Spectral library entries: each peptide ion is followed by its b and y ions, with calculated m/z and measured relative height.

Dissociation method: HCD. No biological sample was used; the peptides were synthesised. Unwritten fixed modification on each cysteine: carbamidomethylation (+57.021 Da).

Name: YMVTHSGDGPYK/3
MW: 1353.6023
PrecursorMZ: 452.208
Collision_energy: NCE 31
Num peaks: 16
147.113 48 y1
295.111 17 b2
310.176 9 y2
407.229 12 y3
430.698 100 y8 2+
464.250 65 y4
481.222 88 y9 2+
530.757 63 y10 2+
579.277 9 y5
596.277 71 y11 2+
636.299 34 y6
723.331 93 y7
860.390 43 y8
961.437 32 y9
1045.441 6 b10
1060.506 2 y10

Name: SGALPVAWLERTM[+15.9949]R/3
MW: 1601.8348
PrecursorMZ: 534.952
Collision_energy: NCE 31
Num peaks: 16
145.061 13 b2
175.119 2 y1
216.098 38 b3
290.155 1 y4 2+
329.182 4 b4
411.219 1 y6 2+
423.202 1 y3
426.235 2 b5
504.258 1 y7 2+
539.777 8 y8 2+
579.303 1 y4
589.311 6 y9 2+
637.837 100 y10 2+
694.379 7 y11 2+
729.898 5 y12 2+
758.409 3 y13 2+

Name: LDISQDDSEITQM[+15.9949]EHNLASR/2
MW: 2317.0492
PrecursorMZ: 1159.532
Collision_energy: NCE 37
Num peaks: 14
175.119 41 y1
229.118 83 b2
262.151 52 y2
333.188 55 y3
342.202 31 b3
429.234 25 b4
446.272 53 y4
560.315 91 y5
697.374 100 y6
826.417 62 y7
973.452 21 y8
1202.558 33 y10
1217.553 12 b11
1315.642 16 y11

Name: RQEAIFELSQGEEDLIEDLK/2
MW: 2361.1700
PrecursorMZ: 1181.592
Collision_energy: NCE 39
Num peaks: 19
147.113 63 y1
260.197 75 y2
285.167 5 b2
375.224 25 y3
414.210 18 b3
485.247 25 b4
504.266 36 y4
598.331 50 b5
617.350 16 y5
630.323 10 b11 2+
730.435 6 y6
745.399 35 b6
874.442 100 b7
987.526 52 b8
1074.558 26 b9
1202.616 26 b10
1388.680 15 b12
1632.750 62 b14
1745.834 6 b15